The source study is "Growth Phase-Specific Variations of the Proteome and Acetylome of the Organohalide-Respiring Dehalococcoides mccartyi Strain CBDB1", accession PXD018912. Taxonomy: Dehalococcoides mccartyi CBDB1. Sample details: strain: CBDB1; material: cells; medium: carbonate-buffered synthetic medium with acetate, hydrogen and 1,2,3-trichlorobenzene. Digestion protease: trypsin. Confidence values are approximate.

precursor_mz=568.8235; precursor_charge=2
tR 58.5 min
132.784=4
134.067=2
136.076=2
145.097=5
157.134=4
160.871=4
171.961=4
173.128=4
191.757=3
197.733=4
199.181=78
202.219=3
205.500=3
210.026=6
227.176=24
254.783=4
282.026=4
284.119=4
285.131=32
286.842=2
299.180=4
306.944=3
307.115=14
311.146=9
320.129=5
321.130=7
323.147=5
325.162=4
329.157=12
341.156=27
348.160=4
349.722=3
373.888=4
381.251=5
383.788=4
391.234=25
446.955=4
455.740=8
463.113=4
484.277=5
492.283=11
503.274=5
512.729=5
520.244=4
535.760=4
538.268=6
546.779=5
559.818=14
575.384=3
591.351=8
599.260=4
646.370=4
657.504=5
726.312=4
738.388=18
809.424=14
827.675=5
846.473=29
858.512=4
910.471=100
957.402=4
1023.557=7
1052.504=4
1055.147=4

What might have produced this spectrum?
LITAM[Oxidation]VTPFK, probability 99%

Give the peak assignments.
* 910.471 = y8
* 199.181 = a2
* 846.473 = y8-64
* 391.234 = y3
* 227.176 = b2
* 738.388 = y6
* 809.424 = y7
* 559.818 = precursor-18(2+)
* 492.283 = y4
* 591.351 = y5
* 455.740 = y8(2+)
* 1023.557 = y9
* 503.274 = y9-18(2+)
* 381.251 = b4-18
* 320.129 = internal TAM[Oxidation]
* 348.160 = internal M[Oxidation]VT